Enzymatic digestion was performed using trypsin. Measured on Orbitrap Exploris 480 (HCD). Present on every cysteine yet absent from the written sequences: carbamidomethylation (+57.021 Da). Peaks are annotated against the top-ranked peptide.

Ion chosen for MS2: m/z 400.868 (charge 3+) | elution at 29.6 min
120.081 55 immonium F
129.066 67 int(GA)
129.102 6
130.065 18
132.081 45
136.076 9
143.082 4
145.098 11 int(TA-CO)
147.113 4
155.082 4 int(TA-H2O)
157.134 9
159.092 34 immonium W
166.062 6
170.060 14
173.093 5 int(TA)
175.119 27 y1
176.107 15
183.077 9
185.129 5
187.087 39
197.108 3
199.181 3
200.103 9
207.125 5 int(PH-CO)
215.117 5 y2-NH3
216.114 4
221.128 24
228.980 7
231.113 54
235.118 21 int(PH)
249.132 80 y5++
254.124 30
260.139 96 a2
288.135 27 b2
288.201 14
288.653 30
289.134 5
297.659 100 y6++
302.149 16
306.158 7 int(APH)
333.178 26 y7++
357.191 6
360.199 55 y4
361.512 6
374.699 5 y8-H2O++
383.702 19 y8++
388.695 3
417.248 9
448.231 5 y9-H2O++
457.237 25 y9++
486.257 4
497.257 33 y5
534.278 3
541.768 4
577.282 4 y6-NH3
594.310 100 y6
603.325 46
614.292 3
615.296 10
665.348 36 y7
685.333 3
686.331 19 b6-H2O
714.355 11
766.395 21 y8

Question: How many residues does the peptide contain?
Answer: Its length is 11 residues.

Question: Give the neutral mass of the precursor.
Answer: Computed: 1199.582 Da. Method: (m/z − 1.00728) × 3.

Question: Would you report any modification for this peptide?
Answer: No reportable modification.

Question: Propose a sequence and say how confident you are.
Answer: TWFTAPHGAGR, probability 99%

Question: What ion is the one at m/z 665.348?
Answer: At m/z 665.348 the ion is y7, which denotes the last 7 residues (APHGAGR), charge 1+.

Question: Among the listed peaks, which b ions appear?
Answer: b2.

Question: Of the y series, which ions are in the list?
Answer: y1, y4, y5, y6, y7, y8 and y9.

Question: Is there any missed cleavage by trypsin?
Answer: No.